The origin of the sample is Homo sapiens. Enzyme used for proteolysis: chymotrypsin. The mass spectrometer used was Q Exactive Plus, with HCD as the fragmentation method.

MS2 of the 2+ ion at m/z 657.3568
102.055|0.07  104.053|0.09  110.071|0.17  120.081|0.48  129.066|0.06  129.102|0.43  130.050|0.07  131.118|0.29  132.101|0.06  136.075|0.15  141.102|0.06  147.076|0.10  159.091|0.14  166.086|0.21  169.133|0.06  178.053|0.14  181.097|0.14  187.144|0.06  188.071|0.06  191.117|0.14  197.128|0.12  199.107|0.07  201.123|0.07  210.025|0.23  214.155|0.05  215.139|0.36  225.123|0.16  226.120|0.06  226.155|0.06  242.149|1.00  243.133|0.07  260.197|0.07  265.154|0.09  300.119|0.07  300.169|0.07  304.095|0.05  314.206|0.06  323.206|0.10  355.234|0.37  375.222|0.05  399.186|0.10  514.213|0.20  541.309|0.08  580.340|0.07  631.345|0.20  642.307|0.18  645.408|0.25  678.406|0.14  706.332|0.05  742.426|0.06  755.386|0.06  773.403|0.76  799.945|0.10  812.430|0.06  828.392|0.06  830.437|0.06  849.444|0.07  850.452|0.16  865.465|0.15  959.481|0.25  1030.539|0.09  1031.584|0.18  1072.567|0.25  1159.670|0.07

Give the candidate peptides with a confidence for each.
LQLWPSDVDKL
Assignment confidence: 99%

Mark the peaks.
y1+ 132.10
y2+ 260.20
y3+ 375.22
y7+ 773.40
y8+ 959.48
y9+ 1072.57
b2+ 242.15
b3+ 355.23
b4+ 541.31
y7-H2O+ 755.39
b2-NH3+ 225.12
a2+ 214.16
int PSD 300.12
int PSDV 399.19
int PSDVD 514.21
int PSDVDK 642.31
imm W 159.09

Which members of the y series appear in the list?
y1, y2, y3, y7, y8 and y9.

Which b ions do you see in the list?
b2, b3 and b4.